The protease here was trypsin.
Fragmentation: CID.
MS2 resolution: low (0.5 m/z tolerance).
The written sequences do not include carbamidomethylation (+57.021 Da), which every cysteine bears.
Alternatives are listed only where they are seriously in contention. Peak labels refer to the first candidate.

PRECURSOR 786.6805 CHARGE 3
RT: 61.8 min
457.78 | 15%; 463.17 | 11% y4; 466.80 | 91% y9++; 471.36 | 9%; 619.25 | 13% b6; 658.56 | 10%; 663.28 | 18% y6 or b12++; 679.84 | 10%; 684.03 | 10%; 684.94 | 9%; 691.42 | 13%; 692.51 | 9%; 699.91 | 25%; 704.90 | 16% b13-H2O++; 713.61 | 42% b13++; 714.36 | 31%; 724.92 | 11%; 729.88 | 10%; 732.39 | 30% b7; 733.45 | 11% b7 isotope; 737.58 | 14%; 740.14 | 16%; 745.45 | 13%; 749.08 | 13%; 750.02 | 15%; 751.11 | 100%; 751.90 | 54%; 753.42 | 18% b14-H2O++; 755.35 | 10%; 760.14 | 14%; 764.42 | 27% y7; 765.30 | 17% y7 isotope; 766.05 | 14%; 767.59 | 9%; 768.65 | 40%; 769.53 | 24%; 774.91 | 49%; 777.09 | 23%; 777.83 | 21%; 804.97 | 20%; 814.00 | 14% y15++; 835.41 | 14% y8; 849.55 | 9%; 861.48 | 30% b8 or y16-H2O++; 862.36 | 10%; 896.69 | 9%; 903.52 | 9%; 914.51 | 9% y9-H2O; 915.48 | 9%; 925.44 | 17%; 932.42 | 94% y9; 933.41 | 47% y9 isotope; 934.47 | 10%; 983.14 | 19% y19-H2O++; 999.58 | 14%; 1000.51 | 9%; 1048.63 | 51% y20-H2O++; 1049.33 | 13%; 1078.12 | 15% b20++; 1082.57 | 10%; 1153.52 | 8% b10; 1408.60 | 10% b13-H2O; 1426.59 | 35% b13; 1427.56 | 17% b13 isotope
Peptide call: MLMDGAIEYEDGTPATEAQMGK [probable]
Modified residues: none
Formula: C98H156N24O37S3
Explained intensity: 47%
Neutral mass: 2357.020 Da
Order taken from the database: M1-A6, E8-E10, D11-T13, T16-A18, Q19-M20, G21-K22